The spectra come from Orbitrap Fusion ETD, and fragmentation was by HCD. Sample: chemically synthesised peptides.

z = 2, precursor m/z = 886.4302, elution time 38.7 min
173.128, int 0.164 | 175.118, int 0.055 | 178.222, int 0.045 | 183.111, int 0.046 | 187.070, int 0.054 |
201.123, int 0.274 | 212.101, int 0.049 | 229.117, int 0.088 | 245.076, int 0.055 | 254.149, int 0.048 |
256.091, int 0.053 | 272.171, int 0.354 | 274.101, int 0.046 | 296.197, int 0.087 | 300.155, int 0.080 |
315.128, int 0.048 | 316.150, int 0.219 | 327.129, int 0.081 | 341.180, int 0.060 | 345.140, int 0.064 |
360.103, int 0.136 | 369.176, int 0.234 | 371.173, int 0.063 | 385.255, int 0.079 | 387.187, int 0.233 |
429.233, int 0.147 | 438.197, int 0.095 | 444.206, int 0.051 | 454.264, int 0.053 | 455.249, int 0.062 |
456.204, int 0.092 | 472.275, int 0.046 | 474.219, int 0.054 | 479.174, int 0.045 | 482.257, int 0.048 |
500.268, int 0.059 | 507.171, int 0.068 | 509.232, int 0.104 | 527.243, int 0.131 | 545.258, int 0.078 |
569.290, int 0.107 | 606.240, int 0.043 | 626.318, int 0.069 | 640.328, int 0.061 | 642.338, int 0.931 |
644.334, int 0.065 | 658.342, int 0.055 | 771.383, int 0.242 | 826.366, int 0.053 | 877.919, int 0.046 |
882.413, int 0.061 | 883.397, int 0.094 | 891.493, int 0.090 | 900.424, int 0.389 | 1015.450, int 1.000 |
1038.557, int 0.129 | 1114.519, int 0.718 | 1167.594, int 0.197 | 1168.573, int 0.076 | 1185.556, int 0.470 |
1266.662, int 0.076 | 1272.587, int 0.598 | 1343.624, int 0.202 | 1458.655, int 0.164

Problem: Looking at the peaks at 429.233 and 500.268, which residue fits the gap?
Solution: gap=71.035; residue=alanine (A); residue mass=71.037

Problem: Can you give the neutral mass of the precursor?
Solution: 1770.846 Da, which is the difference m/z − 1.00728 multiplied by 2.

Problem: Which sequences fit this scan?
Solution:
1. LSLDASAVDEEPC[Carbamidomethyl]LPR (99%)

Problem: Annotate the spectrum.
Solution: 1015.450 y8; 642.338 y5; 1114.519 y9; 1272.587 y11; 1185.556 y10; 900.424 y7; 272.171 y2; 201.123 b2; 771.383 y6; 387.187 int SLDA; 316.150 int SLD; 1343.624 y12; 173.128 a2; 1458.655 y13; 429.233 b4; 569.290 b6-H2O; 883.397 y7-NH3; 229.117 int LD; 296.197 b3-H2O; 300.155 int LDA; 385.255 y3; 345.140 int DASA; 371.173 int PC[Carbamidomethyl]L; 882.413 y7-H2O; 640.328 b7-H2O; 500.268 b5; 658.342 b7; 245.076 int DE; 175.118 y1; 187.070 int DA; 256.091 int DAS-H2O; 482.257 b5-H2O; 183.111 b2-H2O; 472.275 a5; 877.919 precursor-NH3 2+; 274.101 int DAS